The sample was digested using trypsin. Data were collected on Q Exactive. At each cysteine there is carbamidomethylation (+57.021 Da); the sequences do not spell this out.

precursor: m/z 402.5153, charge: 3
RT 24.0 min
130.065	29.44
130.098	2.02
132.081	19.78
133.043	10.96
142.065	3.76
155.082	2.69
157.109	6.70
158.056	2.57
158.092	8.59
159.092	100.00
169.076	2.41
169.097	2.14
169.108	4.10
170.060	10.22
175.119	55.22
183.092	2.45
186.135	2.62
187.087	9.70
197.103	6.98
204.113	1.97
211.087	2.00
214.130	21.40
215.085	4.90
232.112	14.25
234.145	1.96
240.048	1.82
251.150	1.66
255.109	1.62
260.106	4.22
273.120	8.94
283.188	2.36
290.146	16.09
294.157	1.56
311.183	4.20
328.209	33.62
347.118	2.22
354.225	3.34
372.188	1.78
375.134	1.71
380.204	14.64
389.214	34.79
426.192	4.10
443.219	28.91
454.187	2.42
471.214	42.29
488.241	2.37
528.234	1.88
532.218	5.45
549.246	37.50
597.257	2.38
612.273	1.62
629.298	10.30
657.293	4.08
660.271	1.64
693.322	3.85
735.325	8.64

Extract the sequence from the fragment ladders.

The neutral mass of the precursor (m/z 402.5153, 3+) is 1204.524 Da.

With water plus a proton (19.018) as the starting point, the y ladder from the C-terminus reads:
y1 175.119: +156.101 = R
y2 290.146: +115.027 = D
y3 389.214: +99.068 = V
y4 549.246: +160.032 = C(+57.02)
y5 735.325: +186.079 = W
Going from the last y ion to the whole peptide (MH+): 470.21 = residues left unassigned

b ladder from the N-terminus, baseline proton = 1.007:
b2 214.130: +213.123 = a gap, perhaps G + R, or N + V
b3 311.183: +97.053 = P
b4 471.214: +160.031 = C(+57.02)
b5 657.293: +186.079 = W

That gives {213.123}PCWCVDR; these steps do not settle the rest.

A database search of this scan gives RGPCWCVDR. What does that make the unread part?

RG accounts for the 213.123 gap (calc. 213.123).
The peptide's calculated mass is 1204.523 Da.

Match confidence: 99%
Assigned peaks: 159.092 is W immonium, 175.119 is y(1), 471.214 is b(4), 549.246 is y(4), 389.214 is y(3), 443.219 is a(4), 214.130 is b(2), 290.146 is y(2), 232.112 is int CV-CO, 133.043 is C(cam) immonium, 629.298 is a(5), 273.120 is y(2)-NH3, 735.325 is y(5), 158.092 is y(1)-NH3, 197.103 is b(2)-NH3, 157.109 is y(1)-H2O, 532.218 is y(4)-NH3, 260.106 is int CV, 311.183 is b(3), 657.293 is b(5), 155.082 is int GP, 186.135 is a(2), 454.187 is b(4)-NH3, 283.188 is a(3), 347.118 is int CW, 372.188 is y(3)-NH3, 375.134 is int CVD, 294.157 is b(3)-NH3